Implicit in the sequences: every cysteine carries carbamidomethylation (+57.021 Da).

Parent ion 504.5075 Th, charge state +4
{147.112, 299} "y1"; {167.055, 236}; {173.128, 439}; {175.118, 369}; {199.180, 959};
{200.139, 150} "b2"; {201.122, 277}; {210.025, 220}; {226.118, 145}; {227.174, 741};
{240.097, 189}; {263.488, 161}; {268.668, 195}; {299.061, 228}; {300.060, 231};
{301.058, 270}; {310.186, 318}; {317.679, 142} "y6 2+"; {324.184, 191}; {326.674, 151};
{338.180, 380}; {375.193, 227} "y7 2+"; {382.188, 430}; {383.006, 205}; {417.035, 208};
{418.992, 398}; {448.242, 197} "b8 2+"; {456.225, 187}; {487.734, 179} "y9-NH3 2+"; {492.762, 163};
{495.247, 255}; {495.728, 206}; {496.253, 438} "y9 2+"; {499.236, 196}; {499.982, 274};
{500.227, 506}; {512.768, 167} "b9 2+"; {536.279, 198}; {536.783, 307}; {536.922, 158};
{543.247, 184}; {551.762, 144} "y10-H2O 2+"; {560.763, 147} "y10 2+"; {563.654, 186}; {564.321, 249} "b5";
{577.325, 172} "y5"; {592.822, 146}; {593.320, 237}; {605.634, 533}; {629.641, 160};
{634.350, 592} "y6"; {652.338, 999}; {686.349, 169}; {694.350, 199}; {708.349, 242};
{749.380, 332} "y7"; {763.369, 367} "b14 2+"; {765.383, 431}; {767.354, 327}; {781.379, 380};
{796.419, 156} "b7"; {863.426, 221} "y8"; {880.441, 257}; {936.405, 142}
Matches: {"AKHNLMTVEQNN[+0.9840]GSSQKK": "near certain"}
Modifications: deamidation on N12
Calculated monoisotopic mass: 2013.9902 Da
Precursor error: +5.3 ppm
Share of listed intensity explained: 23%
Bonds covered: 11 of 17
Measured neutral mass: 2014.001 Da
Order not shown by the fragments: A1-K2, H3-L5, M6-T7, S15-K17

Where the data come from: Organisms in this study: Homo sapiens and Mus musculus. Protease for the digest: trypsin. Mass spectrometer: Q Exactive.